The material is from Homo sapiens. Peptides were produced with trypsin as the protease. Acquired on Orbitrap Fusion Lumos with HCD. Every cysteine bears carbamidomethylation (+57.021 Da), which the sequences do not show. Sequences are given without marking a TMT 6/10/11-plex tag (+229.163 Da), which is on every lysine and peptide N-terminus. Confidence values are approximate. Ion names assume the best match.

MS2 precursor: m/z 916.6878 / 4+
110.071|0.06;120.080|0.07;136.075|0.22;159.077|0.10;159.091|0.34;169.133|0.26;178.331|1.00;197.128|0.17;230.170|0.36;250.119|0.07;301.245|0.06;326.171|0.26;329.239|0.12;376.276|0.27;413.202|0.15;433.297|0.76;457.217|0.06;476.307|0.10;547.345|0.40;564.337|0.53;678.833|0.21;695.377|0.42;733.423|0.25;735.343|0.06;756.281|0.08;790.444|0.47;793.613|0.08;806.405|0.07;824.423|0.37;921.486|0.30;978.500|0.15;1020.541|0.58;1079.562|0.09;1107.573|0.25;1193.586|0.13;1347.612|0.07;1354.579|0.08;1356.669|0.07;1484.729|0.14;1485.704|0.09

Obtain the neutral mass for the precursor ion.
Using (m/z − 1.00728) × 4, the mass is 3662.722 Da.

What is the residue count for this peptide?
It has 29 residues.

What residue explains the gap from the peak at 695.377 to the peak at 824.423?
The interval measures 129.046 and matches glutamate (E), residue mass 129.043.

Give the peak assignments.
y1 376.276 | y2 433.297 | y3 564.337 | y4 695.377 | y5 824.423 | y7 1020.541 | y8 1107.573 | b1 329.239 | b2 476.307 | b3 547.345 | b4 733.423 | b5 790.444 | b6 921.486 | b7 978.500 | b8 1079.562 | b10 1356.669 | b11 1484.729 | y5-H2O 806.405 | a1 301.245 | internal-GT 159.077 | internal-PV-CO 169.133 | internal-PV 197.128 | internal-PVE 326.171 | internal-SPVE 413.202 | imm. F 120.080 | imm. Y 136.075 | imm. W 159.091 | whole tag 230.170

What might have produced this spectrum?
VFAWGMGTNYQLGTGQDEDAWSPVEMMGK [high]

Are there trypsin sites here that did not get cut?
There are none.